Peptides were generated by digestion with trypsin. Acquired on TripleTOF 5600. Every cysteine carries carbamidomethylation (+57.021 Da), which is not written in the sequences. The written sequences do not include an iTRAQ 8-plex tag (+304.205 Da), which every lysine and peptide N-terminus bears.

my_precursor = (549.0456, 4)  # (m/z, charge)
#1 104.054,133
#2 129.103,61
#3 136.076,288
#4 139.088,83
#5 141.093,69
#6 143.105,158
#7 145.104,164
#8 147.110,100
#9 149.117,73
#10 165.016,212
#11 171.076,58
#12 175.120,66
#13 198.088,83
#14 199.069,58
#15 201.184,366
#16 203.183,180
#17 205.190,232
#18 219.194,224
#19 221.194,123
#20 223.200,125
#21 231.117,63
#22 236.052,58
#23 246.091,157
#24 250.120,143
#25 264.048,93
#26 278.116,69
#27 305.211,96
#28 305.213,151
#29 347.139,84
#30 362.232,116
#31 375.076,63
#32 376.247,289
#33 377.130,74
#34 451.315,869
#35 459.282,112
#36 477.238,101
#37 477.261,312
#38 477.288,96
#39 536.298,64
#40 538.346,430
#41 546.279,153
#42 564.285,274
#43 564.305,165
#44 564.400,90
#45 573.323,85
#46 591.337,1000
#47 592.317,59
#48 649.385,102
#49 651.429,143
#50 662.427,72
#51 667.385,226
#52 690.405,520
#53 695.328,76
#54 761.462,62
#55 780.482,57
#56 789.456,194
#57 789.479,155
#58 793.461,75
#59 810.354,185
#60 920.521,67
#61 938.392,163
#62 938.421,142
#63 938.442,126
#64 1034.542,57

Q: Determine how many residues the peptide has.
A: Length: 14 residues.

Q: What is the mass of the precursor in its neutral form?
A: The neutral mass is 2192.153 Da, from (m/z − 1.00728) × 4.

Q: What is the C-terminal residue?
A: That is lysine (K).

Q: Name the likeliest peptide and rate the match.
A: ATNVVMNYSEIESK
Confidence: 0.99
Lower-ranked matches: -

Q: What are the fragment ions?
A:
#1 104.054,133 immonium M
#2 129.103,61 ?
#3 136.076,288 immonium Y
#4 139.088,83 ?
#5 141.093,69 ?
#6 143.105,158 ?
#7 145.104,164 ?
#8 147.110,100 ?
#9 149.117,73 ?
#10 165.016,212 ?
#11 171.076,58 ?
#12 175.120,66 ?
#13 198.088,83 ?
#14 199.069,58 ?
#15 201.184,366 ?
#16 203.183,180 ?
#17 205.190,232 ?
#18 219.194,224 ?
#19 221.194,123 ?
#20 223.200,125 ?
#21 231.117,63 ?
#22 236.052,58 ?
#23 246.091,157 int MN
#24 250.120,143 ?
#25 264.048,93 ?
#26 278.116,69 ?
#27 305.211,96 intact tag
#28 305.213,151 ?
#29 347.139,84 ?
#30 362.232,116 ?
#31 375.076,63 ?
#32 376.247,289 b1
#33 377.130,74 ?
#34 451.315,869 y1
#35 459.282,112 b2-18
#36 477.238,101 ?
#37 477.261,312 ?
#38 477.288,96 b2
#39 536.298,64 ?
#40 538.346,430 y2
#41 546.279,153 ?
#42 564.285,274 ?
#43 564.305,165 ?
#44 564.400,90 ?
#45 573.323,85 b3-18
#46 591.337,1000 b3
#47 592.317,59 ?
#48 649.385,102 y3-18
#49 651.429,143 ?
#50 662.427,72 ?
#51 667.385,226 y3
#52 690.405,520 b4
#53 695.328,76 ?
#54 761.462,62 ?
#55 780.482,57 y4
#56 789.456,194 ?
#57 789.479,155 b5
#58 793.461,75 ?
#59 810.354,185 ?
#60 920.521,67 b6
#61 938.392,163 ?
#62 938.421,142 ?
#63 938.442,126 ?
#64 1034.542,57 b7

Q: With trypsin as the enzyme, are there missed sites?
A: None.

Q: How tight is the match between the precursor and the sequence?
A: That is an error of -3.4 ppm, since the calculated m/z is 549.0475.

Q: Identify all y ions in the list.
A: y1, y2, y3 and y4.

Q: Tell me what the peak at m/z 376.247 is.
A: Peak m/z 376.247 -> b1: the first residue (A), charge 1+.